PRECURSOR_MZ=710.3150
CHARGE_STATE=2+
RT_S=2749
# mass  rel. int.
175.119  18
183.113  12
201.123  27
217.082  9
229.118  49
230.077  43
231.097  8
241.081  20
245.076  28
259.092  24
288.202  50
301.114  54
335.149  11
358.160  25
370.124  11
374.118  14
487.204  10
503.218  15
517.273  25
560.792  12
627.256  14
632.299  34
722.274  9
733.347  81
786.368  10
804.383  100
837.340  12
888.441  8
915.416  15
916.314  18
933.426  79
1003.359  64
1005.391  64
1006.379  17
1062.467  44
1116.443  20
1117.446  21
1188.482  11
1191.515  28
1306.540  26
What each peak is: 804.383 [y7], 733.347 [y6], 933.426 [y8], 288.202 [y2], 229.118 [b2], 1062.467 [y9], 230.077 [int(DN)], 632.299 [y5], 1191.515 [y10], 245.076 [int(DE)], 201.123 [a2], 1306.540 [y11], 517.273 [y4], 358.160 [b3], 259.092 [int(EE)], 241.081 [int(EE-18)], 175.119 [y1], 915.416 [y8-18], 374.118 [int(DEE)], 487.204 [b4], 786.368 [y7-18], 217.082 [int(TD)], 231.097 [int(EE-28)]
Suggested sequence: LDEEEATDNDLR [0.99]
PTMs: none
Formula: C56H90N16O27
Error: -0.5 ppm
Cleavages seen: 10 of 11
Species: Homo sapiens
Precursor neutral mass: 1418.615 Da
Stretches of unproven order: N9-D10

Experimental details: The sample material stems from Homo sapiens. Sample details: strain: NB4; material: cells; medium: RPMI-1640; method: label-free nanoLC-MS/MS, Q Exactive, Top10 HCD. The experiment used HCD for fragmentation.